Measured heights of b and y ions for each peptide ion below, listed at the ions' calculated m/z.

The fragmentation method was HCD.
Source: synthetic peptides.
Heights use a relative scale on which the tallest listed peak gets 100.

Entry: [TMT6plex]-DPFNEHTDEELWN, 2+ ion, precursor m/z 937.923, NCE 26
319.140;3.0[y2] 345.197;20.0[b1] 432.224;2.0[y3] 485.235;2.0[b6^2+] 535.759;4.0[b7^2+]
589.318;2.0[b3] 593.272;8.0[b8^2+] 657.794;15.0[b9^2+] 703.361;2.0[b4] 722.315;93.0[b10^2+]
778.857;100.0[b11^2+] 832.404;6.0[b5] 871.897;21.0[b12^2+] 969.463;6.0[b6] 1043.443;2.0[y8]
1070.510;2.0[b7] 1185.537;2.0[b8] 1443.623;1.0[b10] 1530.650;1.0[y12]

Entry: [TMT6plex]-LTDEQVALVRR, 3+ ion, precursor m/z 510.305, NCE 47
175.119;92.0[y1] 215.648;1.0[y3^2+] 272.190;2.0[y4^2+] 307.708;6.0[y5^2+] 331.220;3.0[y2]
343.254;33.0[b1] 357.243;4.0[y6^2+] 421.272;4.0[y7^2+] 430.288;4.0[y3] 444.302;19.0[b2]
485.793;7.0[y8^2+] 543.373;3.0[y4] 559.329;100.0[b3] 593.831;1.0[y10^2+] 614.410;8.0[y5]
688.371;31.0[b4] 713.478;3.0[y6] 816.430;14.0[b5] 915.498;2.0[b6] 986.536;2.0[b7]

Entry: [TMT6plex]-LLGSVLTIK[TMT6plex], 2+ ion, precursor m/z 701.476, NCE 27
343.254;100.0[b1] 376.276;97.1[y1] 456.338;85.7[b2] 489.360;42.8[y2] 513.360;28.6[b3]
590.407;45.7[y3] 600.392;28.6[b4] 699.460;88.6[b5] 703.492;62.8[y4] 802.560;22.9[y5]
812.544;37.1[b6] 889.592;22.9[y6] 913.592;37.1[b7] 946.613;74.3[y7] 1026.676;25.7[b8]
1059.698;68.6[y8]

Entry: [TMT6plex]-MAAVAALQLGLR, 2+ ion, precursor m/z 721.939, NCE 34
175.119;58.0[y1] 288.203;3.0[y2] 345.224;11.0[y3] 361.211;100.0[b1] 432.248;67.0[b2]
458.309;10.0[y4] 503.285;77.0[b3] 586.367;11.0[y5] 602.353;66.0[b4] 673.390;49.0[b5]
699.451;16.0[y6] 744.428;80.0[b6] 770.488;26.0[y7] 841.525;59.0[y8] 857.512;37.0[b7]
940.594;44.0[y9] 985.570;31.0[b8] 1011.631;51.0[y10] 1082.668;89.0[y11] 1098.654;10.0[b9]
1155.676;13.0[b10] 1268.760;11.0[b11]

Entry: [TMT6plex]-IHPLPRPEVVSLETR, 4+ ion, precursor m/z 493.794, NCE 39
175.119;27.0[y1] 240.660;28.0[b2^2+] 259.650;1.0[y4^2+] 276.167;91.0[y2] 289.187;13.0[b3^2+]
343.254;100.0[b1] 345.729;4.0[b4^2+] 390.571;9.0[b8^3+] 405.209;17.0[y3] 423.594;2.0[b9^3+]
472.306;3.0[b6^2+] 480.313;85.0[b2] 515.282;2.0[y9^2+] 518.293;9.0[y4] 585.353;30.0[b8^2+]
593.333;2.0[y10^2+] 605.325;27.0[y5] 634.887;10.0[b9^2+] 641.859;62.0[y11^2+] 684.422;3.0[b10^2+]
698.401;8.0[y12^2+] 704.394;6.0[y6] 727.938;2.0[b11^2+] 746.928;15.0[y13^2+] 803.462;3.0[y7]
1029.557;2.0[y9]

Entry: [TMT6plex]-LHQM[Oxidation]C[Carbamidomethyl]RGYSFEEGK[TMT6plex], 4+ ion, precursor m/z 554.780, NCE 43
188.642;3.0[y1^2+] 217.152;8.0[y2^2+] 240.660;6.0[b2^2+] 304.690;11.0[b3^2+] 343.254;33.0[b1]
376.276;38.0[y1] 376.858;1.0[b7^3+] 378.207;1.0[b4^2+] 431.213;3.0[b8^3+] 433.297;100.0[y2]
460.223;4.0[b9^3+] 480.313;23.0[b2] 536.273;2.0[b6^2+] 562.340;42.0[y3] 564.784;3.0[b7^2+]
608.372;5.0[b3] 646.315;7.0[b8^2+] 689.831;9.0[b9^2+] 691.382;11.0[y4] 763.366;2.0[b10^2+]

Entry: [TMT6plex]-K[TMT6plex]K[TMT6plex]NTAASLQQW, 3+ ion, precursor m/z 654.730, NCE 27
205.097;26.0[y1] 333.156;20.8[y2] 461.214;3.1[y3] 529.868;1.0[b3^2+] 580.392;2.1[b4^2+]
615.911;5.2[b5^2+] 651.429;14.6[b6^2+] 694.945;26.0[b7^2+] 751.487;43.7[b8^2+] 815.516;100.0[b9^2+]
879.546;39.6[b10^2+]

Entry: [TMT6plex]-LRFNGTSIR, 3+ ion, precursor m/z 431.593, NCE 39
175.119;100.0[y1] 250.181;15.0[b2^2+] 288.203;15.0[y2] 323.716;2.0[b3^2+] 343.254;34.0[b1]
375.235;40.0[y3] 380.737;7.0[b4^2+] 409.248;8.0[b5^2+] 459.772;14.0[b6^2+] 475.762;4.0[y8^2+]
476.283;14.0[y4] 499.355;2.0[b2] 503.288;16.0[b7^2+] 533.304;36.0[y5] 646.424;4.0[b3]
647.347;22.0[y6] 794.416;25.0[y7] 817.488;2.0[b5] 918.536;4.0[b6] 1005.568;2.0[b7]

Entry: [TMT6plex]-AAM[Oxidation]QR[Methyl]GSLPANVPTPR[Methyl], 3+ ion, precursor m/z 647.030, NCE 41
189.135;27.0[y1] 242.648;1.0[y4^2+] 286.187;9.0[y2] 301.207;10.0[b1] 372.244;9.0[b2]
387.235;2.0[y3] 409.231;1.0[b5^2+] 433.248;4.0[y8^2+] 481.258;1.0[b7^2+] 484.288;27.0[y4]
519.280;3.0[b3] 537.800;5.0[b8^2+] 583.356;13.0[y5] 586.326;1.0[b9^2+] 621.845;6.0[b10^2+]
646.875;100.0[y12^2+] 678.866;16.0[b11^2+] 697.399;9.0[y6] 710.905;4.0[y13^2+] 728.401;3.0[b12^2+]
768.436;8.0[y7] 817.455;2.0[b5] 865.489;27.0[y8] 874.477;1.0[b6] 978.573;2.0[y9]
1065.605;2.0[y10] 1122.627;7.0[y11] 1292.743;2.0[y12]

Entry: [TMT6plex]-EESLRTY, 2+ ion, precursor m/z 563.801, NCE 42
182.081;21.0[y1] 283.129;20.0[y2] 359.213;35.0[b1] 422.740;43.0[b5^2+] 473.264;15.0[b6^2+]
488.255;32.0[b2] 575.287;100.0[b3] 688.371;39.0[b4] 768.389;21.0[y6]